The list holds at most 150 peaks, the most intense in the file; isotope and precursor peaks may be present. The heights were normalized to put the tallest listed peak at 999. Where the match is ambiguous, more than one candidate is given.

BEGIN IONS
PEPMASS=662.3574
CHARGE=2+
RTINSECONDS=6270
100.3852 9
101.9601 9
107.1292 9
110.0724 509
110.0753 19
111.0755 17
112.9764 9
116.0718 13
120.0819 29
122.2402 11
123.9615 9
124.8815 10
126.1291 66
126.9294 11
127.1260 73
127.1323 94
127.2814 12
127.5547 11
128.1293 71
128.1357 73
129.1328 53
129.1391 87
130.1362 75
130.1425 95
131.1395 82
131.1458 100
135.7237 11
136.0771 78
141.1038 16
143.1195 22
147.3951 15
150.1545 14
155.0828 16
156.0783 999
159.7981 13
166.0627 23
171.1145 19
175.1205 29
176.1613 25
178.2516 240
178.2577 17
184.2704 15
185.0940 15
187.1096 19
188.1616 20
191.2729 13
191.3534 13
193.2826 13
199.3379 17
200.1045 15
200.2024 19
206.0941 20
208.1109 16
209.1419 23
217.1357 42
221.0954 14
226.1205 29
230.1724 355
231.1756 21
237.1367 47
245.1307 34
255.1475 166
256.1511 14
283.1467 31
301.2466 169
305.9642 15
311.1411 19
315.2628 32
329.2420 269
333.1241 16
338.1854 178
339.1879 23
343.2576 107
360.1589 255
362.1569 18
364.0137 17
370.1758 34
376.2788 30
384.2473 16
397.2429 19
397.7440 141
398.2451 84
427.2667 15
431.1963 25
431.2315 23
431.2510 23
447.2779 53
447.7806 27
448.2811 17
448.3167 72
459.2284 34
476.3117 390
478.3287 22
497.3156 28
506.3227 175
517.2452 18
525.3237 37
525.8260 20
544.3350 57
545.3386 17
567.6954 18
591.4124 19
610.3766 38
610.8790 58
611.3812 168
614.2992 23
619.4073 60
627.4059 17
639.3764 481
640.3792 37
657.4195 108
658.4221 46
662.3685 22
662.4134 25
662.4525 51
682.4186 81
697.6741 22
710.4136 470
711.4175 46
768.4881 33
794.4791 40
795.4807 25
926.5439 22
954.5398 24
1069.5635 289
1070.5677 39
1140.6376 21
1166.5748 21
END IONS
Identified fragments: 156.0783: y1 +H, 255.1475: y2 +V, 370.1758: y3 +D, 517.2452: y4 +F, 614.2992: y5 +P, 329.2420: b1 +[+229.1629]-V, 476.3117: b2 +F, 639.3764: b3 +Y, 710.4136: b4 +A, 954.5398: b6 +PF, 1069.5635: b7 +D, 237.1367: y2-18, 301.2466: a1, 448.3167: a2, 611.3812: a3, 682.4186: a4, 926.5439: a6, 217.1357: int. PF-28, 245.1307: int. PF, 283.1467: int. FY-28, 311.1411: int. FY, 360.1589: int. PFD, 431.1963: int. APFD, 459.2284: int. PFDV, 110.0724: immonium H, 120.0819: immonium F, 136.0771: immonium Y, 230.1724: intact tag, 126.1291: reporter, 127.1260: reporter, 127.1323: reporter, 128.1293: reporter, 128.1357: reporter, 129.1328: reporter, 129.1391: reporter, 130.1362: reporter, 130.1425: reporter, 131.1395: reporter, 131.1458: reporter, 111.0755: immonium H isotope, 231.1756: intact tag isotope, 256.1511: y2 isotope, 640.3792: b3 isotope, 711.4175: b4 isotope, 1070.5677: b7 isotope
Candidate peptides:
* [+229.1629]-VFYAPFDVH 99%
PTMs: a TMT 6/10/11-plex tag on the N-terminus | Theoretical neutral mass: 1322.6862 Da | Mass error: +10.6 ppm | Matched intensity: 70% | Backbone bonds with an ion: 8 of 8 | Residues the ladder does not order: none

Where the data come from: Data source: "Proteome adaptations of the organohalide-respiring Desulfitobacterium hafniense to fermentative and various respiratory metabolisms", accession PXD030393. The biological source of the sample is Desulfitobacterium hafniense DCB-2. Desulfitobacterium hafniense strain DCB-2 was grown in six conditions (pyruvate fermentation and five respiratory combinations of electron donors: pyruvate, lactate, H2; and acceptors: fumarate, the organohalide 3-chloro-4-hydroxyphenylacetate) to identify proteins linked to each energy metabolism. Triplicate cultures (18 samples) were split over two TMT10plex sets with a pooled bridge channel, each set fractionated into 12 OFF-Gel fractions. Experimental condition: strain: DCB-2; material: cells; extract: OFF-Gel peptide fraction; fraction: 05. Digestion enzyme: trypsin. Measured on Orbitrap Fusion Lumos (HCD).